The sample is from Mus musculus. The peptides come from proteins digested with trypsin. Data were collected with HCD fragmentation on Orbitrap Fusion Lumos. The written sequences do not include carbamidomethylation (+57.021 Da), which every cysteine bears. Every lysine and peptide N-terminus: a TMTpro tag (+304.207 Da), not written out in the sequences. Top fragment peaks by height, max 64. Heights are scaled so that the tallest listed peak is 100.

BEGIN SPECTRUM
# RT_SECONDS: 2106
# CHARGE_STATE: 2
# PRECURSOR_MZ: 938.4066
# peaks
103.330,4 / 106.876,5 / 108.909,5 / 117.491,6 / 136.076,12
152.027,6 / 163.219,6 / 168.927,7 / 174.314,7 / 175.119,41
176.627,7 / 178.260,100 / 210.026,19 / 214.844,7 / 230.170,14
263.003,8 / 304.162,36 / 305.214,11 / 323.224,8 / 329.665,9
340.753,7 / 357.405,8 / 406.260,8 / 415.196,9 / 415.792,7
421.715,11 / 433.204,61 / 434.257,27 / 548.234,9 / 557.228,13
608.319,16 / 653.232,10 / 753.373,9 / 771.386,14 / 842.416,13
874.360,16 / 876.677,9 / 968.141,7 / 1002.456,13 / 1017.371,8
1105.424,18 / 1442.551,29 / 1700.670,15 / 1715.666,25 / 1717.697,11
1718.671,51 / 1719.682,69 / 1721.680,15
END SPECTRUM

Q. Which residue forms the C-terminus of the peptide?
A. Residue: arginine (R).

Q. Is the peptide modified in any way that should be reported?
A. No, none.

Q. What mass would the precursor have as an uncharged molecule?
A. That works out to 1874.799 Da: (m/z − 1.00728) × 2.

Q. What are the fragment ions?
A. 175.119 = y1 +R, 304.162 = y2 +E, 433.204 = y3 +E, 548.234 = y4 +D, 874.360 = y6 +YY, 1105.424 = y8 +AC, 1442.551 = y11 +SSY, 434.257 = b1 +E, 608.319 = b3 +SS, 771.386 = b4 +Y, 842.416 = b5 +A, 1002.456 = b6 +C, 415.196 = y3-H2O, 1017.371 = y7-NH3, 753.373 = b4-H2O, 406.260 = a1, 136.076 = immonium Y, 305.214 = intact tag

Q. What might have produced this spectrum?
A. ESSYACYYDEER
Estimated confidence: confident

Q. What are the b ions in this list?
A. b1, b3, b4, b5 and b6.

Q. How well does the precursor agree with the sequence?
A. Using the theoretical m/z of 938.4050, one obtains an error of +1.8 ppm.